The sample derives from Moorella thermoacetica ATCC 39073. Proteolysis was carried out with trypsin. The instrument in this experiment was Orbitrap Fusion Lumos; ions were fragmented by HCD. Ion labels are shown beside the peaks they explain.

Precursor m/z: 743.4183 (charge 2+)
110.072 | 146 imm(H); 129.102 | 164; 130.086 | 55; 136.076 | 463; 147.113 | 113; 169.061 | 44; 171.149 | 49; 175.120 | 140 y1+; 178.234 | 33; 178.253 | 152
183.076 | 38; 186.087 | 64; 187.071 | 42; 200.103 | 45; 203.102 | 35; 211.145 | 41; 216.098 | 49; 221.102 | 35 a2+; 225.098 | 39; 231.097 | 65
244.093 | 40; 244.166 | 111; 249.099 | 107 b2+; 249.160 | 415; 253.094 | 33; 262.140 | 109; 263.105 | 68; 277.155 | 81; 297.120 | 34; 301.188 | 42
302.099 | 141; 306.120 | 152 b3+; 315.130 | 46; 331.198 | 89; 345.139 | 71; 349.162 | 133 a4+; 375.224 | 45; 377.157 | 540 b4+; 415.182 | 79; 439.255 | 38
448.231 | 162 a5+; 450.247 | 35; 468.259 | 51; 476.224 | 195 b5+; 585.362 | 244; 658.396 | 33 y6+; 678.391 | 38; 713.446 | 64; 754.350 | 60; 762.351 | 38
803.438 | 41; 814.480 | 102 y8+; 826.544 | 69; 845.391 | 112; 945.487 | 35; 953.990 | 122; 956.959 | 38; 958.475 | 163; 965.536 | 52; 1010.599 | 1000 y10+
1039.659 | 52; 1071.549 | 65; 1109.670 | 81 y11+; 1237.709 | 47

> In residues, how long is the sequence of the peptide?
It contains 15 residues.

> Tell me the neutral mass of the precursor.
(m/z − 1.00728) × 2 = 1484.822 Da.

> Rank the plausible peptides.
[Gln->pyro-Glu]-QHGAVPVGVGVLVDR, fairly confident, 90%

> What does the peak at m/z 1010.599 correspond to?
The ion observed at m/z 1010.599 is y10+. It represents the last 10 residues (PVGVGVLVDR), charge 1+.

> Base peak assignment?
Peak m/z 1010.599 -> y10+: the last 10 residues (PVGVGVLVDR), charge 1+.

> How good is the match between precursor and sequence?
That is an error of +8.1 ppm, since the calculated m/z is 743.4123.